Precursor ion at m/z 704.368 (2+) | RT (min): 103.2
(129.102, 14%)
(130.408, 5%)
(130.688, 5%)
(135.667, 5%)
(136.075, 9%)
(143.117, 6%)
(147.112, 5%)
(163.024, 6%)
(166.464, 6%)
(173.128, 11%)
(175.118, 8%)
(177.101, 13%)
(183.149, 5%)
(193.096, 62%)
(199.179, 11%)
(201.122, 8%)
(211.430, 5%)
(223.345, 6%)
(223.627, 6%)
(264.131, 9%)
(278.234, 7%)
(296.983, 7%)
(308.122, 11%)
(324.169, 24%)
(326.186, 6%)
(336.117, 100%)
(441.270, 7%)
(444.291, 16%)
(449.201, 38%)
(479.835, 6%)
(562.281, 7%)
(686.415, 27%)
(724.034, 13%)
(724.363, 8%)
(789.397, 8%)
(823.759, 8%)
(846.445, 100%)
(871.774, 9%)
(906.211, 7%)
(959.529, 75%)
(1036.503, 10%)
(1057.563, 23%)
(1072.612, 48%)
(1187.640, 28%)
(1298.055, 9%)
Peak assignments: 175.12 y_1 +R, 444.29 y_4 +GLV, 686.42 y_6 +LE, 846.45 y_7 +C[+57.0215], 959.53 y_8 +L, 1072.61 y_9 +L, 1187.64 y_10 +D, 336.12 b_2 +[+57.0215]-YD, 449.20 b_3 +L, 562.28 b_4 +L, 193.10 a_1, 308.12 a_2, 136.08 immonium Y
Interpretation: [+57.0215]-YDLLC[+57.0215]LEGLVR
Reliability: good
Modified residues: carbamidomethylation on the N-terminus and carbamidomethylation on C5
Calculated monoisotopic mass: 1406.7228 Da
Explained intensity: 66%
Protein: Phenylalanine--tRNA ligase beta subunit (FARSB, Q9NSD9)
Protein positions: 72-82
Protein's organism: Homo sapiens
Neutral mass: 1406.721 Da
Order not fixed by the main ion series: L6-E7, G8-V10

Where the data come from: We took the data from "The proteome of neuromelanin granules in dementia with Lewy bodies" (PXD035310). Sample origin: Homo sapiens. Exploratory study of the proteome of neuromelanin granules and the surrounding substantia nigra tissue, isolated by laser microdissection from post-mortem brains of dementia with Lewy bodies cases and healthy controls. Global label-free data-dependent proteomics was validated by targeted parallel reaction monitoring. The protease here was trypsin. MS/MS on Orbitrap Fusion Lumos, fragmentation by HCD.